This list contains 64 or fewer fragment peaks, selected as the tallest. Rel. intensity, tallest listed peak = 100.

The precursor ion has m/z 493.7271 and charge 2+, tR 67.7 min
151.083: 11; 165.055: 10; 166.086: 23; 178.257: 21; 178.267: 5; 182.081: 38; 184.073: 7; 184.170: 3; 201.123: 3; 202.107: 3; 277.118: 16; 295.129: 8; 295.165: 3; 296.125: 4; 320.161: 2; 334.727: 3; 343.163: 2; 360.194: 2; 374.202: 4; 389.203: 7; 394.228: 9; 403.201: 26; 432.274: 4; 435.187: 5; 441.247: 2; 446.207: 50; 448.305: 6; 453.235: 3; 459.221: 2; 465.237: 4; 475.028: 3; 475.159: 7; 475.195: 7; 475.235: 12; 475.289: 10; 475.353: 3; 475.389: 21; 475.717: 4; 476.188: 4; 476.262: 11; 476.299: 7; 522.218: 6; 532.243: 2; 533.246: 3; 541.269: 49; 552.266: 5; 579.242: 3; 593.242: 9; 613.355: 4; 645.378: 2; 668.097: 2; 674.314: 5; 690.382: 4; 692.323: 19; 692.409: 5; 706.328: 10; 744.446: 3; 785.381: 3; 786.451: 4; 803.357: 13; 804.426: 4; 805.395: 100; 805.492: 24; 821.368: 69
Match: FATDSGLEF
Confidence in the match: near certain
Mods: none
Calculated mass: 985.4393 Da
Mass error: +0.4 ppm
Cleavages seen: 6 of 8
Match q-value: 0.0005
From protein: Zinc finger protein 592 (ZNF592, Q92610)
Organism: Homo sapiens
Marked peaks: 166.086 [y1] | 277.118 [y2-H2O] | 295.129 [y2] | 320.161 [b3] | 435.187 [b4] | 465.237 [y4] | 522.218 [b5] | 552.266 [y5] | 579.242 [b6] | 674.314 [b7-H2O] | 692.323 [b7] | 803.357 [b8-H2O] | 821.368 [b8]

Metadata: Biological source: Homo sapiens. Conditions of this sample: material: brain tumor tissue; clinical group: medulloblastoma; extract: HLA class I immunoprecipitation (W6/32). There was no protease digestion in this experiment. Instrument: Orbitrap Fusion Lumos, CID.